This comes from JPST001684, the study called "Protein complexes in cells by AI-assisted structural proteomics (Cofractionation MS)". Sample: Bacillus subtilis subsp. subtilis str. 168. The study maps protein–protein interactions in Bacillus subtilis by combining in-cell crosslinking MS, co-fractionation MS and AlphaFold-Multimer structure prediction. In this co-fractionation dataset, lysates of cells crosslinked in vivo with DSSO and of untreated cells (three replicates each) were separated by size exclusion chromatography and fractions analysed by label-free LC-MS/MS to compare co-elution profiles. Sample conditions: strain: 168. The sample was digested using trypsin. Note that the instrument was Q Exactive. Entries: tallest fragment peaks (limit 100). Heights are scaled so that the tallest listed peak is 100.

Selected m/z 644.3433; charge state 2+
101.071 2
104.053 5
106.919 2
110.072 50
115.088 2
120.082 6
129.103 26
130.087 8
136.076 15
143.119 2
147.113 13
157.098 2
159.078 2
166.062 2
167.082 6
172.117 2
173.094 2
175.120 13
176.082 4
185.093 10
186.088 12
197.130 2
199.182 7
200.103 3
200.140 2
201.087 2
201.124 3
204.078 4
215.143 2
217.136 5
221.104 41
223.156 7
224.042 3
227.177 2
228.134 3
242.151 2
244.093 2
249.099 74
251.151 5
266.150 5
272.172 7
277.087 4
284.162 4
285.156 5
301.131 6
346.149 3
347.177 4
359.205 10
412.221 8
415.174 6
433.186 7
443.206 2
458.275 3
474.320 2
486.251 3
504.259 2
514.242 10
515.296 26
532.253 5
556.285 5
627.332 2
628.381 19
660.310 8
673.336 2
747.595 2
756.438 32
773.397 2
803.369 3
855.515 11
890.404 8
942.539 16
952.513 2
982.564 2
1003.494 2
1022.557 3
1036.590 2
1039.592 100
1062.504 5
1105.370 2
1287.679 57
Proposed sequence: (pyro)-QHPSVQLGVSPR (99%)
Molecular formula: C56H90N18O17
Theoretical neutral mass: 1286.6731 Da
Precursor mass error: -0.8 ppm
Explained intensity: 76%
Bond coverage: 10 of 11
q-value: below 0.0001
Protein match: Uncharacterized protein YeaC (yeaC, P94474)
Residues: 237-248
Species: Bacillus subtilis
Order not shown by the fragments: Q1-H2
Fragment matches:
- 175.12: y1
- 272.17: y2
- 359.21: y3
- 458.28: y4
- 515.30: y5
- 628.38: y6
- 756.44: y7
- 855.52: y8
- 942.54: y9
- 1039.59: y10
- 249.10: b2
- 346.15: b3
- 433.19: b4
- 532.25: b5
- 660.31: b6
- 773.40: b7
- 1022.56: y10-NH3
- 415.17: b4-H2O
- 514.24: b5-H2O
- 221.10: a2
- 504.26: a5
- 1287.68: p
- 129.10: int. GV-CO
- 157.10: int. GV
- 167.08: int. PS-H2O
- 185.09: int. PS
- 200.14: int. VQ-CO
- 228.13: int. VQ
- 242.15: int. QL
- 266.15: int. PSV-H2O
- 284.16: int. PSV
- 412.22: int. PSVQ
- 101.07: imm Q
- 110.07: imm H